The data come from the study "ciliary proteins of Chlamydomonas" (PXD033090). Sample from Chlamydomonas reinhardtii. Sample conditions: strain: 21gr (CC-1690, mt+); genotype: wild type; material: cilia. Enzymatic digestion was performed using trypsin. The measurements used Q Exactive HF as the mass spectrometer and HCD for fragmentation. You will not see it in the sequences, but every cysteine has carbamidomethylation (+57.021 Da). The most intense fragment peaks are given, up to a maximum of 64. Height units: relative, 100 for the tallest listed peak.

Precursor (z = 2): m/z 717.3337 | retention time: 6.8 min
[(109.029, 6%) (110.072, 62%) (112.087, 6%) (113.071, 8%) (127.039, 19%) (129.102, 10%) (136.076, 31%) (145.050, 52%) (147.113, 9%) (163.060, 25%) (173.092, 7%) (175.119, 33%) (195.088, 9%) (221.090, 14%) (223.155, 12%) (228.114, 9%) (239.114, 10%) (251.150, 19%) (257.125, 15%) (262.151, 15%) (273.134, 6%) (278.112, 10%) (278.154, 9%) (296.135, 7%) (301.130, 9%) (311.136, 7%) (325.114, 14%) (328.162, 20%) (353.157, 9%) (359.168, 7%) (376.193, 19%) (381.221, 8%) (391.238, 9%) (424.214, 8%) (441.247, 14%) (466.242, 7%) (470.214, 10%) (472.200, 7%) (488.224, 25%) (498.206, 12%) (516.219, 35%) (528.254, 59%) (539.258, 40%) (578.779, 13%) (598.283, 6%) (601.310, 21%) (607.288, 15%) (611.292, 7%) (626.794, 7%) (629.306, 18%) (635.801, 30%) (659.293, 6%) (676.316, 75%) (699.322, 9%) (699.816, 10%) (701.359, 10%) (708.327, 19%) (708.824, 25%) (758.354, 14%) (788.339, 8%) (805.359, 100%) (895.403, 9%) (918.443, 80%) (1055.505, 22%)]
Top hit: YGGTHLEHYNSR [secure, 99%]
Elemental formula: C62H88N20O20 | Calculated mass: 1432.6484 Da | Cleavages seen: 11 of 11 | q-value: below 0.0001 | Protein: Cilia- and flagella-associated protein 61 (CFAP61, A8IF44) | Residues: 926-937 | Taxon: Chlamydomonas reinhardtii | Observed mass: 1432.653 Da | Residues the ladder does not order: none
Peaks accounted for: 110.072: imm H, 112.087: imm R-NH3, 136.076: imm Y, 175.119: y1, 221.090: b2, 223.155: internal HL-CO, 239.114: internal TH, 251.150: internal HL, 262.151: y2, 273.134: internal HY-CO, 278.112: b3, 296.135: internal GTH, 301.130: internal HY, 353.157: internal GGTH, 359.168: y3-NH3, 376.193: y3, 488.224: a5, 498.206: b5-H2O, 516.219: b5, 528.254: y8++, 539.258: y4, 578.779: y9++, 598.283: y10-H2O++, 601.310: a6, 607.288: y10++, 611.292: b6-H2O, 626.794: y11-H2O++, 629.306: b6, 635.801: y11++, 659.293: y5-NH3, 676.316: y5, 708.327: parent-H2O++, 708.824: parent-NH3++, 758.354: b7, 788.339: y6-NH3, 805.359: y6, 895.403: b8, 918.443: y7, 1055.505: y8